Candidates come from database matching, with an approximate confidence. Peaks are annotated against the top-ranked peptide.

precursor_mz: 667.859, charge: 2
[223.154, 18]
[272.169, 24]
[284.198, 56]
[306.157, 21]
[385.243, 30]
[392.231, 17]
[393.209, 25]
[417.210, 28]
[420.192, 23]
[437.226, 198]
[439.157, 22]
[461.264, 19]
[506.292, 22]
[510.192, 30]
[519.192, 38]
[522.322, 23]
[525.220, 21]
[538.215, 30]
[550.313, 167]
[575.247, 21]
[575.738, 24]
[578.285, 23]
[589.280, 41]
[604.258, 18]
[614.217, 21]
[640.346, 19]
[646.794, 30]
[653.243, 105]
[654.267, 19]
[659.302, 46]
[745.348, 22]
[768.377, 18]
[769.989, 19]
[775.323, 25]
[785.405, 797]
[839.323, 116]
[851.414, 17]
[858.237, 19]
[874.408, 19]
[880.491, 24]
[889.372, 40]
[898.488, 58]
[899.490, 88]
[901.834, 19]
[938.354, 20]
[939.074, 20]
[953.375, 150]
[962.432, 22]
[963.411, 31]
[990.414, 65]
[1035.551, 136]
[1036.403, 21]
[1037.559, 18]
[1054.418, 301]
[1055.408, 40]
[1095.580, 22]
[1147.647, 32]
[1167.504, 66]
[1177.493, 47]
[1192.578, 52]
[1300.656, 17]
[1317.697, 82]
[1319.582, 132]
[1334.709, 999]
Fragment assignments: 589.280 (y5), 785.405 (y7), 393.209 (y7^2), 898.488 (y8), 1035.551 (y9), 437.226 (b3), 550.313 (b4), 768.377 (y7-NH3), 522.322 (a4), 1334.709 (prec), 417.210 (int. PVGY)
Best match: WLHLPVGYHGR
Assignment confidence: tentative, 60%
Measured neutral mass: 1333.703 Da

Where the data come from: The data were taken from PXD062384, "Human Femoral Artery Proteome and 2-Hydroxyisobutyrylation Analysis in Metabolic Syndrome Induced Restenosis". The specimen is from Homo sapiens. Enzyme used for proteolysis: trypsin. Spectrometer: timsTOF Pro. Processing: isotope clusters collapsed and converted to charge 1; other peaks left as measured.